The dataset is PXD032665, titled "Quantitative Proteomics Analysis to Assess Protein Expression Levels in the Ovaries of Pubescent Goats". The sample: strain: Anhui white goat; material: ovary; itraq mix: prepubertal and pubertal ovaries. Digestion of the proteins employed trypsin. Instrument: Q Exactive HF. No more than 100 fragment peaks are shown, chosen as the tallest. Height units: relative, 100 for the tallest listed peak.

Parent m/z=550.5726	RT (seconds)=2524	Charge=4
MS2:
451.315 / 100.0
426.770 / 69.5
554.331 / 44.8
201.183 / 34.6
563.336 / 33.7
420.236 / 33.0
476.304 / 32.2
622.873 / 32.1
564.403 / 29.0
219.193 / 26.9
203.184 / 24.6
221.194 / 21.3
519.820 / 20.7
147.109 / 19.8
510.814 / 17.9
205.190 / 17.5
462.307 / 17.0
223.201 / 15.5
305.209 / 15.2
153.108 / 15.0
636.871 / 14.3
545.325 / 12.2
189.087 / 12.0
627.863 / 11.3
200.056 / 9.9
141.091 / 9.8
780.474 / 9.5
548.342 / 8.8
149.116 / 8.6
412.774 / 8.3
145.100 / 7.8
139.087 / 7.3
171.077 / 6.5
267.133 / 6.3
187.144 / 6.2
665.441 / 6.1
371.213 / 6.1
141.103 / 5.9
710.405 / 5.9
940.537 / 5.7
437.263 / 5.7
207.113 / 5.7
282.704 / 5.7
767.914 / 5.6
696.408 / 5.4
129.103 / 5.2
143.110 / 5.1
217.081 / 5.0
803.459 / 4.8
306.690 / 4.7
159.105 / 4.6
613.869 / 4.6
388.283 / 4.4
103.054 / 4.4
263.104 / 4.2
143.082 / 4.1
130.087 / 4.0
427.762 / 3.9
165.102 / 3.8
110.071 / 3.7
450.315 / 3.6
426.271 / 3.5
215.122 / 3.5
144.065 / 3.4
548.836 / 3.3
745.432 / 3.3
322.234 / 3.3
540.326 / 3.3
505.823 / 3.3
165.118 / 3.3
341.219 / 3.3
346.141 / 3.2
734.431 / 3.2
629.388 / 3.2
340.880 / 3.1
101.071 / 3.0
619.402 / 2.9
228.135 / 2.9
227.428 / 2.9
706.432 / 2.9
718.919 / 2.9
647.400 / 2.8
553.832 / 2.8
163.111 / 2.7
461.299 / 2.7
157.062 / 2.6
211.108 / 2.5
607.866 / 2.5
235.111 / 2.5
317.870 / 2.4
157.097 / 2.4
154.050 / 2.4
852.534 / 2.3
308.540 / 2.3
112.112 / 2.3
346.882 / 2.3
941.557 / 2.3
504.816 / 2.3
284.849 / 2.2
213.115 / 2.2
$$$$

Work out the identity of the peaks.
451.32,y1+
564.40,y2+
282.70,y2++
665.44,y3+
780.47,y4+
420.24,b1+
852.53,b2+
426.77,b2++
476.30,b3++
519.82,b4++
563.34,b5++
636.87,b6++
710.41,b7++
767.91,b8++
510.81,b4-H2O++
554.33,b5-H2O++
627.86,b6-H2O++
189.09,internal-N[+0.9840]T-CO
217.08,internal-N[+0.9840]T
619.40,internal-K[+304.2054]VS
706.43,internal-K[+304.2054]VSS
305.21,tag ion

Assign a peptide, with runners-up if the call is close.
1. [+304.2054]-DK[+304.2054]VSSFFN[+0.9840]TLK[+304.2054] (prob. 99%)

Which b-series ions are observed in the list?
b1, b2, b3, b4, b5, b6, b7 and b8.

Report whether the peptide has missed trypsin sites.
1, C-terminal to K2.